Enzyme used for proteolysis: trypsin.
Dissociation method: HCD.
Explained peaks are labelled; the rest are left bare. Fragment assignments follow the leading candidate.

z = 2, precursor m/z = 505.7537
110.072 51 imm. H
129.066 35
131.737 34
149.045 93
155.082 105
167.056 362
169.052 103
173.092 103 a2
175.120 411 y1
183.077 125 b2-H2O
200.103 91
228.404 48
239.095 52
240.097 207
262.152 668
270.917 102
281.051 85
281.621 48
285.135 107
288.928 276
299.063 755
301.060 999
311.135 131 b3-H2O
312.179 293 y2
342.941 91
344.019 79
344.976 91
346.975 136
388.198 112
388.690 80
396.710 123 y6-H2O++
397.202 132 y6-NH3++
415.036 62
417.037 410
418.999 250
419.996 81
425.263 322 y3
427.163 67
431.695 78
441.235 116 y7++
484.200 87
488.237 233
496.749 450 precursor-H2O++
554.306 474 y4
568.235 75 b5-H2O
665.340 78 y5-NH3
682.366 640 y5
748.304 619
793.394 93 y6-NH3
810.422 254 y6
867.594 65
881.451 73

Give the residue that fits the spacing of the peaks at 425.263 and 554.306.
Observed difference: 129.043. Matching residue: glutamate (E). Residue mass: 129.043.

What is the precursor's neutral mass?
From (m/z − 1.00728) × 2 we get 1009.493 Da.

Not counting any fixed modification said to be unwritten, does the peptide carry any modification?
No, none.

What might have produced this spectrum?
{"EAQQELHR": 0.99}

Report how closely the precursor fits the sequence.
A theoretical m/z of 505.7543 puts the error at -1.2 ppm.

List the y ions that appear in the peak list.
y1, y2, y3, y4, y5, y6 and y7.

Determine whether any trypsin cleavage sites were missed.
It has none.

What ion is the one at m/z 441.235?
m/z 441.235 is due to y7++, that is, the last 7 residues (AQQELHR), charge 2+.